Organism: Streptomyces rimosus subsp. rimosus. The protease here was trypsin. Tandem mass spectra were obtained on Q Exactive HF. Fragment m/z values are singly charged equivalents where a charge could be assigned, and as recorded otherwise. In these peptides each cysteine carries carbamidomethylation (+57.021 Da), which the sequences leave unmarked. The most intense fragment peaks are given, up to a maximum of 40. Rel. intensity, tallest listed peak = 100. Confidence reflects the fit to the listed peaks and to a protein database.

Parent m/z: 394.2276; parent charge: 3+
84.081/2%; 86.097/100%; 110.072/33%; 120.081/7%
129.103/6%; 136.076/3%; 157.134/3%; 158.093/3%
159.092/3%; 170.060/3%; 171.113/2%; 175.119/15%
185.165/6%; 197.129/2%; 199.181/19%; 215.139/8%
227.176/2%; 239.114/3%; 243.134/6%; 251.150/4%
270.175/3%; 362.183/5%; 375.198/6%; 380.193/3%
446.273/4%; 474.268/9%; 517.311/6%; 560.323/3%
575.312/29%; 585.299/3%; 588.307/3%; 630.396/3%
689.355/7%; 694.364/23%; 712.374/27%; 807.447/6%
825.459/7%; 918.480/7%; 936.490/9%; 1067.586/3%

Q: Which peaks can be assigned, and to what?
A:
175.119,y1
375.198,y3
474.268,y4
575.312,y5
712.374,y6
825.459,y7
1067.586,y9
227.176,b2
158.093,y1-NH3
694.364,y6-H2O
807.447,y7-H2O
936.490,y8-H2O
199.181,a2
171.113,VA internal
215.139,IE-CO internal
239.114,HT internal
243.134,IE internal
251.150,LH internal
362.183,ELH-H2O internal
380.193,ELH internal
86.097,imm(L/I)
110.072,imm(H)

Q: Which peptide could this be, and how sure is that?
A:
1. LIELHTVAER (very strong, 99%)

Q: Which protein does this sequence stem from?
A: Adenosine kinase (adoK, A0ABY3Z800), residues 126 to 135.

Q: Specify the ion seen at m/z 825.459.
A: m/z 825.459 is identified as y7, representing the last 7 residues (LHTVAER), charge 1+.

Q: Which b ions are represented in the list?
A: b2.